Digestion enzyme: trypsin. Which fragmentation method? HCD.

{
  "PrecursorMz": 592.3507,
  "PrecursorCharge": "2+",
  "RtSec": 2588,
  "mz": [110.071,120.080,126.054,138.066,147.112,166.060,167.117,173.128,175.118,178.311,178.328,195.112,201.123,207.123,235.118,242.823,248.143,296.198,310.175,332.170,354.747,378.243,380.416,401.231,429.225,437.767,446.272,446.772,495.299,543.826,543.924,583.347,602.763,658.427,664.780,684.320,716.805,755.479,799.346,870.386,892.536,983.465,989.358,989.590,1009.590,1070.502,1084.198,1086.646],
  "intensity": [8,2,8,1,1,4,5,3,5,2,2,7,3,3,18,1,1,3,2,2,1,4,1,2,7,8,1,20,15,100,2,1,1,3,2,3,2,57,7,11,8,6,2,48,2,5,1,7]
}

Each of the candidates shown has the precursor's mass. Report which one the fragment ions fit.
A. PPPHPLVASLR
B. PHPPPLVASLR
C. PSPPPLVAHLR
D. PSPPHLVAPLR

Which one? A, PPPHPLVASLR.

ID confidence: very high, 99%
Ion assignments:
y1 175.118
y4 446.272
y6 658.427
y7 755.479
y7²⁺ 378.243
y8 892.536
y8²⁺ 446.772
y9 989.590
y9²⁺ 495.299
y10 1086.646
y10²⁺ 543.826
b2 195.112
b4 429.225
b10 1009.590
y8-H2O²⁺ 437.767
a2 167.117
a4 401.231
precursor-H2O²⁺ 583.347
internal-SL-CO 173.128
internal-SL 201.123
internal-PH-CO 207.123
internal-PH 235.118
internal-PPH 332.170
H immonium 110.071